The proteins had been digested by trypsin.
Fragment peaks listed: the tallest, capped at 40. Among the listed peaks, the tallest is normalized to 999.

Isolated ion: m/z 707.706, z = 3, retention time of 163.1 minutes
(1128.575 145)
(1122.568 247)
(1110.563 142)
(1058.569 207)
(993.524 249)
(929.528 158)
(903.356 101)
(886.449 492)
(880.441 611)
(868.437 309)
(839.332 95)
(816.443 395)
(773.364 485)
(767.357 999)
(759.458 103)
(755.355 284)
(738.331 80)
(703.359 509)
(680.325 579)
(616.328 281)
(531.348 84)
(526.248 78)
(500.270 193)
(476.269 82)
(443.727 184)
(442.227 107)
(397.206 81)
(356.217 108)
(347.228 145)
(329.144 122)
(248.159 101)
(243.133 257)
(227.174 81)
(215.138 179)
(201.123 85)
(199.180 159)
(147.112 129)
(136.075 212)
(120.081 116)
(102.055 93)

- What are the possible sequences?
  QEAITTELIEIISGM[Oxidation]ESLK (confidence 99%)

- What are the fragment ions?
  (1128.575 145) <b10>
(1122.568 247) <y10>
(1110.563 142) <b10-H2O>
(1058.569 207) <y10-CH4SO>
(993.524 249) <y9>
(929.528 158) <y9-CH4SO>
(903.356 101) <n/a>
(886.449 492) <b8>
(880.441 611) <y8>
(868.437 309) <b8-H2O>
(839.332 95) <n/a>
(816.443 395) <y8-CH4SO>
(773.364 485) <b7>
(767.357 999) <y7>
(759.458 103) <n/a>
(755.355 284) <b7-H2O>
(738.331 80) <n/a>
(703.359 509) <y7-CH4SO>
(680.325 579) <y6>
(616.328 281) <y6-CH4SO>
(531.348 84) <n/a>
(526.248 78) <b5-NH3>
(500.270 193) <n/a>
(476.269 82) <y4>
(443.727 184) <n/a>
(442.227 107) <b4>
(397.206 81) <n/a>
(356.217 108) <internal ELI>
(347.228 145) <y3>
(329.144 122) <b3>
(248.159 101) <n/a>
(243.133 257) <internal EL>
(227.174 81) <internal LI>
(215.138 179) <internal IT>
(201.123 85) <internal IS>
(199.180 159) <internal LI-CO>
(147.112 129) <y1>
(136.075 212) <n/a>
(120.081 116) <n/a>
(102.055 93) <imm. E>

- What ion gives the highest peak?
  It is y7 at m/z 767.357: the last 7 residues (SGMESLK), charge 1+.